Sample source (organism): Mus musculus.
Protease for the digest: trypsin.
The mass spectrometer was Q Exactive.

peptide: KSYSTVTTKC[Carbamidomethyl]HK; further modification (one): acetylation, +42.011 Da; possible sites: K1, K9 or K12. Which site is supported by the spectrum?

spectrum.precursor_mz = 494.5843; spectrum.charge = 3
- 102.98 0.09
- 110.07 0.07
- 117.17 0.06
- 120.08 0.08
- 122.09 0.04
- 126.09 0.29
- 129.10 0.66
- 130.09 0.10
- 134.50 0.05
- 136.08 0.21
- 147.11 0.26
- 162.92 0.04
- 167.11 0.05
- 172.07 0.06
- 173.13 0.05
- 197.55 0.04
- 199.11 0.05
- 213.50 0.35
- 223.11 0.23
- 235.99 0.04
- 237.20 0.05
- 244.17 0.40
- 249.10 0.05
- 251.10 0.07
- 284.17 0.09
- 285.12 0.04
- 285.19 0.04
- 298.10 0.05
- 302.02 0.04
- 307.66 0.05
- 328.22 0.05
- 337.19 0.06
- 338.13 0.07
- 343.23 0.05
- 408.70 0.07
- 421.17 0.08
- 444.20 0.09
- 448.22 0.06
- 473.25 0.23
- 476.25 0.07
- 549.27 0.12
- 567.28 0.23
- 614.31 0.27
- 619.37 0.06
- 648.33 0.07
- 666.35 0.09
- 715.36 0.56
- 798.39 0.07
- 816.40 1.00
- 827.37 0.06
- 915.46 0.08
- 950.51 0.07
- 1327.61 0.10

K9 fits y1 at 147.11, y2 at 284.17 and y3 at 444.20; the alternative, K12, fails to. A fit to y4 at 614.31, y5 at 715.36 and y6 at 816.40 is obtained with K9 and not with K1. KSYSTVTTK[Acetyl]C[Carbamidomethyl]HK, with K9 as the site.

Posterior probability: 99%
Peak labels: {"110.07": "H immonium", "126.09": "K(ac)-NH3 immonium", "129.10": "y1-H2O", "130.09": "y1-NH3", "136.08": "Y immonium", "147.11": "y1", "199.11": "b2-NH3", "223.11": "internal SY-CO", "251.10": "internal SY", "284.17": "y2", "298.10": "internal C[Carbamidomethyl]H", "307.66": "y4++", "338.13": "internal SYS", "408.70": "y6++", "444.20": "y3", "448.22": "b4-H2O", "549.27": "b5-H2O", "567.28": "b5", "614.31": "y4", "648.33": "b6-H2O", "666.35": "b6", "715.36": "y5", "798.39": "y6-H2O", "816.40": "y6", "915.46": "y7"}